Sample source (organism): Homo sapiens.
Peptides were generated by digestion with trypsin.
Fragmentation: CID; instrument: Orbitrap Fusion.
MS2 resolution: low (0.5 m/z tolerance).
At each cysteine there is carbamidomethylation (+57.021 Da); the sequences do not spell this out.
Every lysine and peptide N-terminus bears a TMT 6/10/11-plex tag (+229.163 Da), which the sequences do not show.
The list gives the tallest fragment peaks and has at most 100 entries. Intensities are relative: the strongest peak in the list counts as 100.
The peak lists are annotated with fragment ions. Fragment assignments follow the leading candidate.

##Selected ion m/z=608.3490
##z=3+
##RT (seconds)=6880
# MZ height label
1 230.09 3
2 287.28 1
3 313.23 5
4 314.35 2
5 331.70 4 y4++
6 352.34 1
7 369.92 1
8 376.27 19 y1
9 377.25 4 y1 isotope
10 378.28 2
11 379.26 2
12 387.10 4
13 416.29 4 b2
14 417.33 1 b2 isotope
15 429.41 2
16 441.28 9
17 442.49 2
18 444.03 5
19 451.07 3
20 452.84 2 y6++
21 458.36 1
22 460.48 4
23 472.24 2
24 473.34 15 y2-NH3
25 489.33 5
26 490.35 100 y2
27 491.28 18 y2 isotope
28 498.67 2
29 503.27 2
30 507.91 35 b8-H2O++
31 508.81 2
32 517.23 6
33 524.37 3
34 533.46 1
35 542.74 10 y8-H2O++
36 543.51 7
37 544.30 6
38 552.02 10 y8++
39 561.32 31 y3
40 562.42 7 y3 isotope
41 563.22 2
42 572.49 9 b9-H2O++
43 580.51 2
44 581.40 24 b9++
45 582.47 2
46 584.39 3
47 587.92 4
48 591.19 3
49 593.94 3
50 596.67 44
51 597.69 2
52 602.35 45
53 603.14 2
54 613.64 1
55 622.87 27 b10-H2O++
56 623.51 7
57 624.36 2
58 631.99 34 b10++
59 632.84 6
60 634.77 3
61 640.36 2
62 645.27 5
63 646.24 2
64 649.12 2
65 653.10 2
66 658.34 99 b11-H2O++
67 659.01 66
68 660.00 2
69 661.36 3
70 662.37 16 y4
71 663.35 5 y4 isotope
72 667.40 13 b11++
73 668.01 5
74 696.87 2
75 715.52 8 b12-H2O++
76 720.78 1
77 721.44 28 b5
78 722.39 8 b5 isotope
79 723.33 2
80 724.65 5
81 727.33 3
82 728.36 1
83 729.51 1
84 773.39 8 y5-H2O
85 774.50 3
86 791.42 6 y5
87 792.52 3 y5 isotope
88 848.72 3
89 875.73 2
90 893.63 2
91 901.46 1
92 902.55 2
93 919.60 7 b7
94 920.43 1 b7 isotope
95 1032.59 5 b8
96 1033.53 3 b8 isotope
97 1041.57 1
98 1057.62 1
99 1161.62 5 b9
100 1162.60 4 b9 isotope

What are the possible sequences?
SVFGTPTLETANK (firm)